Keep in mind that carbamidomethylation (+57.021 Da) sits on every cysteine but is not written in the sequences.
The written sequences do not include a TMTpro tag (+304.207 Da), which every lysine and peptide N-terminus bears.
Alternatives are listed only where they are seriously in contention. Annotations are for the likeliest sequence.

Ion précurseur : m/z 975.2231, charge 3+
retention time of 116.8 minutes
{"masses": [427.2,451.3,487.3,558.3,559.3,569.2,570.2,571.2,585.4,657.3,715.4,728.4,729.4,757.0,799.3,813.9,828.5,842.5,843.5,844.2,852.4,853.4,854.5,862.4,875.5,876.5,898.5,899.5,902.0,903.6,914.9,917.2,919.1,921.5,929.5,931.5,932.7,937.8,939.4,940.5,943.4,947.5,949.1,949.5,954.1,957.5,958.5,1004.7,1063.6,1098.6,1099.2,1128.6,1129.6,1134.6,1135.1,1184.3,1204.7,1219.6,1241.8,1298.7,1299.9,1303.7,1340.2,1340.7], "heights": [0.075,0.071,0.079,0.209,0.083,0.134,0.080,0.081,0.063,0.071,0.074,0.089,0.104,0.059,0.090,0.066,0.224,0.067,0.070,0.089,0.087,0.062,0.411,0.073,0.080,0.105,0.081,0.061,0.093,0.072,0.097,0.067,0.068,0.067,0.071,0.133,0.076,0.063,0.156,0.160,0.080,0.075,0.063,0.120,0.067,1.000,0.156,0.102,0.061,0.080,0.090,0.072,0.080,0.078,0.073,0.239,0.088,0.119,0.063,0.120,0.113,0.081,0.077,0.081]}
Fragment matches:
  487.3 y4
  558.3 y5 +A
  728.4 y7 +AV
  799.3 y8 +A
  1128.6 y11 +TDI
  1241.8 y12 +I
  1298.7 y13 +G
  1004.7 b6
  898.5 b14++
  949.5 b15++ +T
  1098.6 b18++ +DIA
  1219.6 b21++ +AVA
  559.3 y5 iso1
  1299.9 y13 iso1
Leading candidate: AIWVETPSNPLLGITDIAAVAQIAR (fairly high)
PTMs: only the fixed ones
Calculated mass: 2922.6503 Da
Mass error: -1.0 ppm
Cleavages seen: 9 of 24
From protein: Cystathionine gamma-synthase (KY5_5095, A0A291QF77)
Observed mass: 2922.647 Da
Residues whose order the peaks leave open: A1-T6, P7-L12, D16-I17, A19-V20, Q22-R25

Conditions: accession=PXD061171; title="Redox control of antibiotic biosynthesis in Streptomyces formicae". Source organism: Streptomyces formicae. Recorded for this sample: material: whole-cell biomass; medium: SFM agar; time: 5 days growth. Protein digestion was performed with trypsin. Acquisition details: instrument Orbitrap Eclipse, fragmentation CID. MS2 resolution: low (0.5 m/z tolerance).